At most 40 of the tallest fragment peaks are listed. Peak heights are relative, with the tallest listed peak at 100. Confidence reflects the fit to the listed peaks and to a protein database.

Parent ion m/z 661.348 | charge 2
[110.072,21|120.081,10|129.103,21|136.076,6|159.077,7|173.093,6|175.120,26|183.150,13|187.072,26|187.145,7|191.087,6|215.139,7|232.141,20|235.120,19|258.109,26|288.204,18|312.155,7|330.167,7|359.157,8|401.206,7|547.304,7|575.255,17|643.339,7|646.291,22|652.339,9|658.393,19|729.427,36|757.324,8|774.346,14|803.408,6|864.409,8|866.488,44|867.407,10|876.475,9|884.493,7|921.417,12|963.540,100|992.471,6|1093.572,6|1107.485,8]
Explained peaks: 175.120 (y1), 288.204 (y2), 658.393 (y6), 729.427 (y7), 866.488 (y8), 963.540 (y9), 187.072 (b2), 258.109 (b3), 359.157 (b4), 575.255 (b6-H2O), 646.291 (b7-H2O), 159.077 (a2), 652.339 (precursor-H2O++), 173.093 (internal AT), 235.120 (internal PH), 547.304 (internal PHAGAI), 110.072 (imm H)
Peptide matches:
1) DAATPHAGAIELR (confidence 99%)
Chemical formula: C56H92N18O19; Bond coverage: 8 of 12; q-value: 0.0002; Organism: Streptomyces rimosus; Observed mass: 1320.681 Da; Order not shown by the fragments: D1-A2, G8-E11

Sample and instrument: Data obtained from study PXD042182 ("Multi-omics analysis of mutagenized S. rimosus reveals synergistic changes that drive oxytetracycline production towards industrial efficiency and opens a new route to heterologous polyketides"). The sample under study is from Streptomyces rimosus subsp. rimosus. Proteolysis was carried out with trypsin. Instrument: Q Exactive HF. Note that fragments of known charge are reported as if singly charged.